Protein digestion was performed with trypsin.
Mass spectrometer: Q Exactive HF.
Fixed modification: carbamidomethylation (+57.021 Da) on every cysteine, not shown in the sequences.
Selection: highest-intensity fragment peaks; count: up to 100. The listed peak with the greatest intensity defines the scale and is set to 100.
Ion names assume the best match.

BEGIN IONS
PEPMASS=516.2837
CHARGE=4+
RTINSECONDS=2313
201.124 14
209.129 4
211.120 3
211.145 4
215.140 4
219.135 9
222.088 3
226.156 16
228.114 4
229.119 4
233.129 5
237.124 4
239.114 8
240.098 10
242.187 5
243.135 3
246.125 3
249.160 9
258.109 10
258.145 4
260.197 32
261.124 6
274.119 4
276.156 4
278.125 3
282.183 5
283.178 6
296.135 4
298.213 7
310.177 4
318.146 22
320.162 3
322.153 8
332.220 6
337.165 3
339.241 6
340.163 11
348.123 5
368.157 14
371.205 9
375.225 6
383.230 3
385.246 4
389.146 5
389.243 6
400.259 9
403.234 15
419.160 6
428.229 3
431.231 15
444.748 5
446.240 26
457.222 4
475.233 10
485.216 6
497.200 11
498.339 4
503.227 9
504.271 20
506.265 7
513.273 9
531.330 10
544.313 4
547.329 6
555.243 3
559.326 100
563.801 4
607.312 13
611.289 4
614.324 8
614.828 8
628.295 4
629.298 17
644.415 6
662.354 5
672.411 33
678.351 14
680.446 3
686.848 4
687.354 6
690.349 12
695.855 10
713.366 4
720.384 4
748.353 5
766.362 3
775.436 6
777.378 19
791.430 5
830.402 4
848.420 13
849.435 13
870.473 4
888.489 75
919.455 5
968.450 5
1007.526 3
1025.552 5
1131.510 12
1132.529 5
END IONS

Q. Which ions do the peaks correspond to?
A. {"y2 +LK": 260.197, "y3 +D": 375.225, "y4 +M": 506.265, "y5 +T": 607.312, "y6 +A": 678.351, "y7 +I": 791.430, "y8 +P": 888.489, "y8^2": 444.748, "y9 +H": 1025.552, "y9^2": 513.273, "y10^2 +T": 563.801, "y11^2 +T": 614.324, "y12^2 +Y": 695.855, "b2 +KP": 226.156, "b4 +YG": 446.240, "b5 +I": 559.326, "b6 +L": 672.411, "y2-H2O": 242.187, "y8-H2O": 870.473, "y9-H2O^2": 504.271, "y12-H2O^2": 686.848, "b2-NH3": 209.129, "b3-H2O": 371.205, "b4-H2O": 428.229, "a5": 531.330, "a6": 644.415, "int DL-CO": 201.124, "int TH-CO": 211.120, "int PI": 211.145, "int DL": 229.119, "int PY-CO": 233.129, "int TH": 239.114, "int PY": 261.124, "int PIA": 282.183, "int PYG": 318.146, "int TTH-H2O": 322.153, "int TTH": 340.163, "int TMD": 348.123, "int PIAT": 383.230, "int ATMD": 419.160, "int PYGI": 431.231, "int YTTH": 503.227, "int PYGIL": 544.313, "int PIATMD": 629.298, "y11^2+i": 614.828, "y12-H2O^2+i": 687.354}

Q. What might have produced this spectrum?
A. KPYGILYTTHPIATMDLK
Certainty: 99%

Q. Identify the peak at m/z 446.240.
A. That peak, m/z 446.240, is b4: the first 4 residues (KPYG), charge 1+.

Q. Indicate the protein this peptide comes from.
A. Cathepsin L-like proteinase (LOC113511010, A0A6J1WAM9), residues 83 to 100.

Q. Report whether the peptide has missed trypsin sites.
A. Count: 0.

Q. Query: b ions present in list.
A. b2, b4, b5 and b6.